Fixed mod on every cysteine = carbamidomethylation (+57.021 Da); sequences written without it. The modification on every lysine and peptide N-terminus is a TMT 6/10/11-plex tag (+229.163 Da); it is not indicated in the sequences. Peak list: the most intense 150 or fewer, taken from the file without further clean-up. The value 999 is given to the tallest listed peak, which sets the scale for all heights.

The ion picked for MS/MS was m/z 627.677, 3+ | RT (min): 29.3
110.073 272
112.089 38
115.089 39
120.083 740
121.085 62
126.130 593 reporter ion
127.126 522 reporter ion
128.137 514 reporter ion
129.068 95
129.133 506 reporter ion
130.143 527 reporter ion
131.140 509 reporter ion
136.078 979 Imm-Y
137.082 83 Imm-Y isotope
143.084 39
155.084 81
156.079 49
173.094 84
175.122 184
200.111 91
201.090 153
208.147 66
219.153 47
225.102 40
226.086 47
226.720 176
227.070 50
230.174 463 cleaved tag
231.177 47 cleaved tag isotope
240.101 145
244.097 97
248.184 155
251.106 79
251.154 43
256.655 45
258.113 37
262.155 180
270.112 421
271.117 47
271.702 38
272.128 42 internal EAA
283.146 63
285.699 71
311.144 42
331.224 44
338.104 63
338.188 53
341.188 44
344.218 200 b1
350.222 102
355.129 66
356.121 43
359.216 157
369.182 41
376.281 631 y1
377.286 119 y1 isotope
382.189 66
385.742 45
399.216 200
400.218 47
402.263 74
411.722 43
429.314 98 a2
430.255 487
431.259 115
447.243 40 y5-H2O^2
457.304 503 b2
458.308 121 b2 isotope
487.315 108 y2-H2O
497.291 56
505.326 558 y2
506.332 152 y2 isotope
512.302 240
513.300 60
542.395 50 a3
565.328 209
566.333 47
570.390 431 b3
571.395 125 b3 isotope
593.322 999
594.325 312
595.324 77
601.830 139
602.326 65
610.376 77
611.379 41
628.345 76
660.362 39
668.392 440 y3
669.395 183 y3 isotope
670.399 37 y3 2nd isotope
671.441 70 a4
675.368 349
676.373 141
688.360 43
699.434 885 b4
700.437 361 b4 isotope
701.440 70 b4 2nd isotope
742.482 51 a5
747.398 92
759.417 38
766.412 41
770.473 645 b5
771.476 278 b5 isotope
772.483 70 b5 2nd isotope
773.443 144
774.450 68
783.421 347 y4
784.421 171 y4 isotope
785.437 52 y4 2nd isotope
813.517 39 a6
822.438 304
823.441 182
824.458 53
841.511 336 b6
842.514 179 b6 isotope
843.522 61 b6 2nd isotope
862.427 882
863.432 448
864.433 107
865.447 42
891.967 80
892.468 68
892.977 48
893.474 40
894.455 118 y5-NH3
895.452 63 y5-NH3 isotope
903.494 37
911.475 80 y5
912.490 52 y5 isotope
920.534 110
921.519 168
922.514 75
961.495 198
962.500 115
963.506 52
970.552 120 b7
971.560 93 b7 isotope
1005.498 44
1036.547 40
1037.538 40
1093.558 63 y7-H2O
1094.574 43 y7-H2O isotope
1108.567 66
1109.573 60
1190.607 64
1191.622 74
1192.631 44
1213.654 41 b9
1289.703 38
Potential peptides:
#1 NLIEAAEQDYEK	99%
Chemical formula: C77[13C]8H135N17[15N]2O28
Theoretical neutral mass: 1879.9933 Da
Cleavages seen: 11 of 11
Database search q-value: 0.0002
Precursor neutral mass: 1880.009 Da
Residues whose order the peaks leave open: none

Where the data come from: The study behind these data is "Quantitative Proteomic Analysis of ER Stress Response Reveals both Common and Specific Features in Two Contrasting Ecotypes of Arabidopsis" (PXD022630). Sample from Arabidopsis thaliana. The study compares the proteome response to endoplasmic reticulum stress, induced by tunicamycin, in seedlings of two Arabidopsis ecotypes (Col and Ler) differing in stress sensitivity, with a bzip28 bzip60 double mutant in the Col background as a further control. Untreated and treated seedlings were analysed in three biological replicates using TMT isobaric labelling, so each run holds a mix of conditions. Sample details: material: whole seedlings. Proteolytic enzyme: trypsin. Spectra were acquired by HCD fragmentation; the instrument was Q Exactive.